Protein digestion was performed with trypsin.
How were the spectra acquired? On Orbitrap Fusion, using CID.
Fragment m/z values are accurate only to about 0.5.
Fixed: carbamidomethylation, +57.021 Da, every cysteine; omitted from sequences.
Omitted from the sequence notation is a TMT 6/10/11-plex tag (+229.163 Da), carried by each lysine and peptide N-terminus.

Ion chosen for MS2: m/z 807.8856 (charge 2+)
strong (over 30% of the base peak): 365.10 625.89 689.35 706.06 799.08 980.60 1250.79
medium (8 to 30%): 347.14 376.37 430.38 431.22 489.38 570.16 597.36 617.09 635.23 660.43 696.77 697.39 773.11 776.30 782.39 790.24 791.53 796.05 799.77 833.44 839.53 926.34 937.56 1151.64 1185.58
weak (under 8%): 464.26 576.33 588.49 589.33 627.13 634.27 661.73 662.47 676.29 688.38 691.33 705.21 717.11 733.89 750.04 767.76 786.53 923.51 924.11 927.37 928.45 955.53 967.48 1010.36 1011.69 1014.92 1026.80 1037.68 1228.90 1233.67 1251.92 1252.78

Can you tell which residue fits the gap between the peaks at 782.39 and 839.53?
The spacing of 57.14 matches glycine (G), whose residue mass is 57.02.

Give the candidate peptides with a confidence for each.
{"TVCVSGFGNVCW": "secure"}

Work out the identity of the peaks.
y2-18 at 347.14, y2 at 365.10, b2 at 430.38, y3 at 464.26, y5 at 635.23, b4 at 689.35, b5 at 776.30, y6 at 782.39, parent-18(2+) at 799.08, b6 at 833.44, y7 at 839.53, y8 at 926.34, y8 isotope at 927.37, b7 at 980.60, b8 at 1037.68, b9 at 1151.64, y10 at 1185.58, b10-17 at 1233.67, b10 at 1250.79, b10 isotope at 1251.92

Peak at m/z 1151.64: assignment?
The annotation at m/z 1151.64 is b9, which stands for the first 9 residues (TVCVSGFGN), charge 1+.

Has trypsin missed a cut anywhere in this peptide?
None present.